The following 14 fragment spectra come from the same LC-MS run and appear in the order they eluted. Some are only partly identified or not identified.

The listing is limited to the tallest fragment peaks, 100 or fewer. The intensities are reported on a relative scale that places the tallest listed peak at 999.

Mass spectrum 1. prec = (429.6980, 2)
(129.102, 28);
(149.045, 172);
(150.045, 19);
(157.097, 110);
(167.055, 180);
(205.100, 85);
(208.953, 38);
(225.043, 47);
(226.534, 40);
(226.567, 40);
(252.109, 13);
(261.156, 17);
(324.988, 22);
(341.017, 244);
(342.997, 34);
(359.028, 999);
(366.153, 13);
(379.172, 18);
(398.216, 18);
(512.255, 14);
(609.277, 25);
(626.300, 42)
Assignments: y1-H2O = 129.102 | a2 = 205.100 | y2 = 261.156 | y6++ = 379.172 | y3 = 398.216 | y4 = 512.255 | y5-NH3 = 609.277 | y5 = 626.300
Assignment: TMNNHNK
Est. probability: 90%

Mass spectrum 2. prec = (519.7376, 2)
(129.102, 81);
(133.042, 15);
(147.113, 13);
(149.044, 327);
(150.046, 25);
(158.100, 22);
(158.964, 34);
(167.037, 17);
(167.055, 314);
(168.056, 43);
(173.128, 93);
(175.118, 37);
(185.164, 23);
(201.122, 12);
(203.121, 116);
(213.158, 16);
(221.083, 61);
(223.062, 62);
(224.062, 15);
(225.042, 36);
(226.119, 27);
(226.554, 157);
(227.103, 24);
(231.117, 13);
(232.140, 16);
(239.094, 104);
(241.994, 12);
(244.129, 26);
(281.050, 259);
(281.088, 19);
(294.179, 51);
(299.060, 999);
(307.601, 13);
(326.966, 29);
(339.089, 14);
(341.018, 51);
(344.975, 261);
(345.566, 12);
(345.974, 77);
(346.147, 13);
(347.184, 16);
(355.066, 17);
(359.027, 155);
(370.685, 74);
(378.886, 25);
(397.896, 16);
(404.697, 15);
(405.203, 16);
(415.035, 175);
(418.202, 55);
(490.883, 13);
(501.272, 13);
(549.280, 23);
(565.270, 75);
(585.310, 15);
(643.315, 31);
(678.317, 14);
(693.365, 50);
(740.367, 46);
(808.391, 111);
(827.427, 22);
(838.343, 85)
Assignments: imm. C(cam) = 133.042 | a2 = 173.128 | y1 = 175.118 | b2 = 201.122 | y4 = 549.280 | y5 = 678.317 | y6 = 838.343
Assignment: TVC(cam)EYNPR
Est. probability: 90%
Likely co-fragmented peptide: MVDKFGEGR/2 at m/z 519.76, with b2 = 231.117 | y2 = 232.140 | y4 = 418.202 | y5 = 565.270 | y6 = 693.365 | y7 = 808.391

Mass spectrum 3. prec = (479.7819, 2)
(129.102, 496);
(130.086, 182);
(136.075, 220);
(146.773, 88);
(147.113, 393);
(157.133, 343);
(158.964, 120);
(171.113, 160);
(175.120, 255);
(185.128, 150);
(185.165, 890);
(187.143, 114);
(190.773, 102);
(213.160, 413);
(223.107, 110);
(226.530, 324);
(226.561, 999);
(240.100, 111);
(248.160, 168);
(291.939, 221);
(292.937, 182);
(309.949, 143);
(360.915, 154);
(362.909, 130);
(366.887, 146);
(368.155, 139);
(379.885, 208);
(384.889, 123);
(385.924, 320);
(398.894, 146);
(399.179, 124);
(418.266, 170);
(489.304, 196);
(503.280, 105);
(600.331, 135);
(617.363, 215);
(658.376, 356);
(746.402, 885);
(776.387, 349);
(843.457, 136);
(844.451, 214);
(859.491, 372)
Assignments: y1-H2O = 129.102 | y1-NH3 = 130.086 | y1 = 147.113 | a2 = 185.165 | b2 = 213.160 | y2 = 248.160 | y4 = 418.266 | y5 = 489.304 | y6-NH3 = 600.331 | y6 = 617.363 | y7 = 746.402 | y8 = 859.491
Assignment: VLEQAGITK
Est. probability: 99%

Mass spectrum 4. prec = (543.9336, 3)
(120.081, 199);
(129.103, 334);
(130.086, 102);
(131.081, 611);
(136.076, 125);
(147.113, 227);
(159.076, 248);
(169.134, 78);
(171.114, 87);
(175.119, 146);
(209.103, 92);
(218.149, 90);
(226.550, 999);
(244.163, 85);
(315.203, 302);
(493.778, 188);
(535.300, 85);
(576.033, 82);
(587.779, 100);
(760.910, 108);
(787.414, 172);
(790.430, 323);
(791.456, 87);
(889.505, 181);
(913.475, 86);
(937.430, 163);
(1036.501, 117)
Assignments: imm. F = 120.081 | y1-H2O = 129.103 | y1-NH3 = 130.086 | a2 = 131.081 | y1 = 147.113 | b2 = 159.076 | y2 = 218.149 | y3 = 315.203 | y9 = 937.430 | y10 = 1036.501
Assignment: SANLAHVDGSFTDPAK
Est. probability: 90%

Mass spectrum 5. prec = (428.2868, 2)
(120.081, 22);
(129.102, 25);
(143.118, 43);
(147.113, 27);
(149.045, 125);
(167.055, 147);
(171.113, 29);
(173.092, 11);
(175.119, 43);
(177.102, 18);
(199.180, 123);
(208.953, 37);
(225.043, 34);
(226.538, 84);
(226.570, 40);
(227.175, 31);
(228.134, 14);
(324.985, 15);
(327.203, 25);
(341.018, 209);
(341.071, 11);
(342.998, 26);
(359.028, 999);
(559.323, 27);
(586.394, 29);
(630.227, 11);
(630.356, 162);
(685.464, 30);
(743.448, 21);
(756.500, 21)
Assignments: y1-H2O = 129.102 | a2 = 143.118 | y1 = 147.113 | b2 = 171.113 | y5 = 586.394 | y6 = 685.464 | y7 = 756.500
Assignment: VAVVQVLK
Est. probability: 90%

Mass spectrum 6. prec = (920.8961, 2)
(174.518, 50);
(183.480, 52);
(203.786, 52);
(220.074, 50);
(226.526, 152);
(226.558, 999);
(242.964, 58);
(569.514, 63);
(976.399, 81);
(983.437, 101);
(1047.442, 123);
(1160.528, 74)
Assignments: y8 = 976.399 | y9-CH4SO = 983.437 | y9 = 1047.442 | y10 = 1160.528
Assignment: TFGC(cam)GSAIASSSYM(ox)TER
Est. probability: 60%

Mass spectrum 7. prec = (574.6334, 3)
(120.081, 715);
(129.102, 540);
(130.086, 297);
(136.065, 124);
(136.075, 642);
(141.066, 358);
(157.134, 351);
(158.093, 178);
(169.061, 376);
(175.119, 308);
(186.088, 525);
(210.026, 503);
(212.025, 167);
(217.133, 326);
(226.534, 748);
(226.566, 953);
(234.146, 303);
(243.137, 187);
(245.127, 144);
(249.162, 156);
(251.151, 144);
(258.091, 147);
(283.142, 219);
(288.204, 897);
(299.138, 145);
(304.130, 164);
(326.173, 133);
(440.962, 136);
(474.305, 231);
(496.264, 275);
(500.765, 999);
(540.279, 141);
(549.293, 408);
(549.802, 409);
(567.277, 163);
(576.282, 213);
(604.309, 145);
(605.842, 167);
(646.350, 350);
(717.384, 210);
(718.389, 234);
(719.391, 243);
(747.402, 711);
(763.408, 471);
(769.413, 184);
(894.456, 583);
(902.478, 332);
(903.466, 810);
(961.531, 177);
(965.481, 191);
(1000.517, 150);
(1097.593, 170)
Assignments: y1-H2O = 129.102 | y1-NH3 = 130.086 | imm. Y = 136.075 | a2 = 158.093 | b2-NH3 = 169.061 | b2 = 186.088 | y2 = 234.146 | y9++ = 549.293 | y10++ = 605.842 | y6 = 719.391 | y9 = 1097.593
Assignment: ANYYLHQLDKELSK
Est. probability: 90%

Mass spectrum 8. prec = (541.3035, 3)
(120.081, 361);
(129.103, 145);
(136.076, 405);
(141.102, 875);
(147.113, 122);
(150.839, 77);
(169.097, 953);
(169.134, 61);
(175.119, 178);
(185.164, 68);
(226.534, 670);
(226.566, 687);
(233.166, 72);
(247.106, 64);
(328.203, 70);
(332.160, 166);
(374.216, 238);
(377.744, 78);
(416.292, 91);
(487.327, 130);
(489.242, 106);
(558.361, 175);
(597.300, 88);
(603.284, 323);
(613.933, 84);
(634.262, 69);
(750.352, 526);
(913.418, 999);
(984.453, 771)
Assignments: imm. F = 120.081 | y1-H2O = 129.103 | imm. Y = 136.076 | y1 = 147.113 | y8++ = 377.744 | y4 = 416.292 | y5 = 487.327 | y6 = 558.361 | b5 = 597.300
Assignment: KFGTYVDGPVAAGLVK
Est. probability: 90%

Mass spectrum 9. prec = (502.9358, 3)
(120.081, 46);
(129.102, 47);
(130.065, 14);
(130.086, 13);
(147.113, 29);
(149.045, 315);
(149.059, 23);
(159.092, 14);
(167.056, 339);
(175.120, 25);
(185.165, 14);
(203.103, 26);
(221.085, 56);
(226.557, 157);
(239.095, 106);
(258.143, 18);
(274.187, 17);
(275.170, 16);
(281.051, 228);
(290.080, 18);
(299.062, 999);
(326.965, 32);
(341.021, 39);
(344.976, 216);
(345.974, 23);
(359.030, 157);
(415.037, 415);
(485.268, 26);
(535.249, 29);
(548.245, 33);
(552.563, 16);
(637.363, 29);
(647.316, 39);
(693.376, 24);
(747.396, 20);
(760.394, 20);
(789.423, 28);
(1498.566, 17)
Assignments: imm. F = 120.081 | y1 = 175.120 | y5 = 535.249 | b4 = 548.245 | b5 = 647.316 | y7 = 747.396 | b6 = 760.394
Assignment: ERFDVIIVDTSGR
Est. probability: 90%

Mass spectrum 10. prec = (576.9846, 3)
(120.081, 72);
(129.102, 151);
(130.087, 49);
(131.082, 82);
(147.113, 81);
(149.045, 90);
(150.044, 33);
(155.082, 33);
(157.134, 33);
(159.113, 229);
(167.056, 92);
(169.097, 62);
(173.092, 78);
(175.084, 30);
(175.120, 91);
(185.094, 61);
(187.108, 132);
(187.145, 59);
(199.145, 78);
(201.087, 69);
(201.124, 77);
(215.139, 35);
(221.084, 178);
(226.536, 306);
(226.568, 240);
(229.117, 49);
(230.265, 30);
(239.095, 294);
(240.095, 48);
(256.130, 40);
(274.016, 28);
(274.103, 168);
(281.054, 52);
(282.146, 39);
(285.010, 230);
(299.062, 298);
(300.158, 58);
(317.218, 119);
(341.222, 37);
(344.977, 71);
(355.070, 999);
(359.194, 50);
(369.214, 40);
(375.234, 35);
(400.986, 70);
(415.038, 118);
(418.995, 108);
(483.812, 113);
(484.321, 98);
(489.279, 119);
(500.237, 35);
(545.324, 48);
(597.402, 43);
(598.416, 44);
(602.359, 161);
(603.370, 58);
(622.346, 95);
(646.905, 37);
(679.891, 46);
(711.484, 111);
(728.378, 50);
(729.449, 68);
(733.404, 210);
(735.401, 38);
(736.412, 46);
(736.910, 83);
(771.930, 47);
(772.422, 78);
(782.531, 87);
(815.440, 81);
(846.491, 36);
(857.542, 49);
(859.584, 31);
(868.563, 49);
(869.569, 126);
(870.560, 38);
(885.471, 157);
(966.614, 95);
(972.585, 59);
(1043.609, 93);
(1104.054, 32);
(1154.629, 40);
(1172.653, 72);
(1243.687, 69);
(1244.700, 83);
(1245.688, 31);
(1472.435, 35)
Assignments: y1-H2O = 129.102 | y1-NH3 = 130.087 | y1 = 147.113 | y3++ = 159.113 | b2-H2O = 169.097 | b2 = 187.108 | y3 = 317.218 | y5 = 545.324 | y12++ = 622.346 | y7 = 729.449 | y14++ = 736.412 | y15++ = 771.930 | y16++ = 815.440 | y8 = 857.542 | y9 = 972.585 | y10 = 1043.609 | y11-H2O = 1154.629 | y11 = 1172.653 | y12 = 1243.687 | y12 isotope = 1244.700
Assignment: VSADIAEADKAILDGLK
Est. probability: 99%
Likely co-fragmented peptide: KLDVLSNDIMINSLR/3 at m/z 577.65, with y1 = 175.120 | y3 = 375.234 | y4 = 489.279 | y5 = 602.359 | y6 = 733.404 | y7 = 846.491 | b8 = 885.471

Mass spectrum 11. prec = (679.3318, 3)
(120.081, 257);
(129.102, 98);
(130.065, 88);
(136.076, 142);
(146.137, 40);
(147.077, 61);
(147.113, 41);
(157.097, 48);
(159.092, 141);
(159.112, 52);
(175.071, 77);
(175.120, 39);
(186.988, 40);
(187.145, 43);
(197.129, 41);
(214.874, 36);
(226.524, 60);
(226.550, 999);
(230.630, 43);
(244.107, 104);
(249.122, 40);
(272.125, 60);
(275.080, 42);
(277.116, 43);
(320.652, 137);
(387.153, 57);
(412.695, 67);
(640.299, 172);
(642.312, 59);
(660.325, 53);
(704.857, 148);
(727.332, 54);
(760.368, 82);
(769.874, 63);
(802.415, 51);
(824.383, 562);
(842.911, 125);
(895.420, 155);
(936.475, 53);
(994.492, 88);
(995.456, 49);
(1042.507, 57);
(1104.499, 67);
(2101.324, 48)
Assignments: imm. W = 159.092 | y1 = 175.120 | b2 = 244.107 | y4++ = 272.125 | y5++ = 320.652 | DDGV internal = 387.153 | y7++ = 412.695 | y5 = 640.299 | y6 = 727.332 | y7 = 824.383 | y8 = 895.420 | y9 = 994.492 | b9 = 1042.507
Assignment: WGILWDDGVVAPSPAC(cam)HR
Est. probability: 90%

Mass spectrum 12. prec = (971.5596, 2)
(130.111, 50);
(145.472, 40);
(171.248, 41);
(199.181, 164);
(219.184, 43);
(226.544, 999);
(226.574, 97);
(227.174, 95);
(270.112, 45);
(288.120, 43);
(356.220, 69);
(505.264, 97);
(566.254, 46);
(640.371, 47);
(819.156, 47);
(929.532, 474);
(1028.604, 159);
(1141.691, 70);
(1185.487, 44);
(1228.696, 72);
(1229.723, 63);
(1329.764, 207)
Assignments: a2 = 199.181 | b2 = 227.174 | ETG-H2O internal = 270.112 | ETG internal = 288.120 | b3 = 356.220 | y4 = 505.264 | y8 = 929.532 | y9 = 1028.604 | y10 = 1141.691 | y12 = 1329.764
Assignment: IIETGVTSLVPTIITQEK
Est. probability: 90%

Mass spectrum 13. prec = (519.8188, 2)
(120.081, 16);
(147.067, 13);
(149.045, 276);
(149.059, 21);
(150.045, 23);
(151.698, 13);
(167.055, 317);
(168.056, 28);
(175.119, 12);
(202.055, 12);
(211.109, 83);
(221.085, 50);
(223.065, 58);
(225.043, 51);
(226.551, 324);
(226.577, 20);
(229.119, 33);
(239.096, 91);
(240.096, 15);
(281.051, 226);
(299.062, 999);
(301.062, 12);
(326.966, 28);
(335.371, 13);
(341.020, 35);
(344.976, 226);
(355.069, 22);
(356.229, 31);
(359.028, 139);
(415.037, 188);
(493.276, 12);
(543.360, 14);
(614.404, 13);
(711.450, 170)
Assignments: y1 = 175.119 | b2-H2O = 211.109 | b2 = 229.119 | y7++ = 356.229 | y5 = 543.360 | y6 = 614.404 | y7 = 711.450
Assignment: (ac)-SVVPAALALR
Est. probability: 90%

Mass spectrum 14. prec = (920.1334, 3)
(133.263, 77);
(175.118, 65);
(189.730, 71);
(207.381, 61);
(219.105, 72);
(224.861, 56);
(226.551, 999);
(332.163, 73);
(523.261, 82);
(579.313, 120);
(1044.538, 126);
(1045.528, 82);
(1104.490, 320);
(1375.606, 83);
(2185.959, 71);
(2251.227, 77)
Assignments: y1 = 175.118 | ISM internal = 332.163 | b11++ = 579.313 | b10 = 1044.538 | y9 = 1104.490 | y12 = 1375.606
Assignment: AAM(ox)RPLGISMILIGVDPENGPQC(cam)FR
Est. probability: 35%
Alternative assignments: AAMRPLGISM(ox)ILIGVDPENGPQC(cam)FR (confidence 25%)
The site of the modification is ambiguous.

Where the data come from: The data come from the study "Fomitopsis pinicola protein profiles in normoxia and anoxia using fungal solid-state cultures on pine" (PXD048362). The sample was obtained from Fomitopsis pinicola. Proteins run briefly into SDS-PAGE, excised as a single band, trypsin digested; peptides analysed by LC-MS/MS on an Orbitrap (Q-Exactive HF / Exploris 480). The digest was prepared with trypsin. The data come from Orbitrap Exploris 480.